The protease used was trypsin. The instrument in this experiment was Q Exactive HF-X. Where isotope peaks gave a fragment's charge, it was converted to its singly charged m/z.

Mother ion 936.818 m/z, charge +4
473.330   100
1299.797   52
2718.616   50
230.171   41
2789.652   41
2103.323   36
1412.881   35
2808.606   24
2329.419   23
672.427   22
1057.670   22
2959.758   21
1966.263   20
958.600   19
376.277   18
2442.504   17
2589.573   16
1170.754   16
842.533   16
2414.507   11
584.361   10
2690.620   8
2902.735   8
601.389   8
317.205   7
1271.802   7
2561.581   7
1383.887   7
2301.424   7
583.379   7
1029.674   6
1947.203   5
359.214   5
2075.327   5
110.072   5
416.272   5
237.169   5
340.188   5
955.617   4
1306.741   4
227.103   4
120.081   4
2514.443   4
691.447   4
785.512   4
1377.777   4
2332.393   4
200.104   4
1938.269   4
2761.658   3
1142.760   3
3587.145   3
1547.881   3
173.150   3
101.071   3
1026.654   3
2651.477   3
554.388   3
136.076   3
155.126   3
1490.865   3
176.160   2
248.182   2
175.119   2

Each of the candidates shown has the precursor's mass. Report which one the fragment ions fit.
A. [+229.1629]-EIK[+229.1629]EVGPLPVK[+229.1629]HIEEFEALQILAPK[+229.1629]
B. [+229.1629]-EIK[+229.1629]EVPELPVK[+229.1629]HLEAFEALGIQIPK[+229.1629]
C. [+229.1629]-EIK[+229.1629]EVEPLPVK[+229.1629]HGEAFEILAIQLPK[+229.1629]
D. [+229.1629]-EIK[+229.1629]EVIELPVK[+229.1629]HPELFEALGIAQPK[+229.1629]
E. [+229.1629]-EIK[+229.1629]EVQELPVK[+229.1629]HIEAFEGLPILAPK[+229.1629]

[+229.1629]-EIK[+229.1629]EVIELPVK[+229.1629]HPELFEALGIAQPK[+229.1629], listed as D. Ion matches (b and y): 7 for A, 7 for B, 6 for C, 25 for D and 6 for E.

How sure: 99%
Peak annotations: y1 = 376.277; y2 = 473.330; y2^2 = 237.169; y3 = 601.389; y4 = 672.427; y5 = 785.512; y6 = 842.533; y7 = 955.617; y8 = 1026.654; y17 = 2332.393; b1 = 359.214; b4 = 958.600; b5 = 1057.670; b6 = 1170.754; b7 = 1299.797; b8 = 1412.881; b11 = 1966.263; b12 = 2103.323; b14 = 2329.419; b15 = 2442.504; b16 = 2589.573; b17 = 2718.616; b18 = 2789.652; b19 = 2902.735; b20 = 2959.758; y3-18 = 583.379; y3-17 = 584.361; a5 = 1029.674; a6 = 1142.760; a7 = 1271.802; a11 = 1938.269; a12 = 2075.327; a14 = 2301.424; a15 = 2414.507; a16 = 2561.581; a17 = 2690.620; a18 = 2761.658; int. AQ = 200.104; int. PE = 227.103; int. ELP = 340.188; int. PVK[+229.1629] = 554.388; int. PVK[+229.1629]H = 691.447; imm Q = 101.071; imm H = 110.072; imm F = 120.081; whole tag = 230.171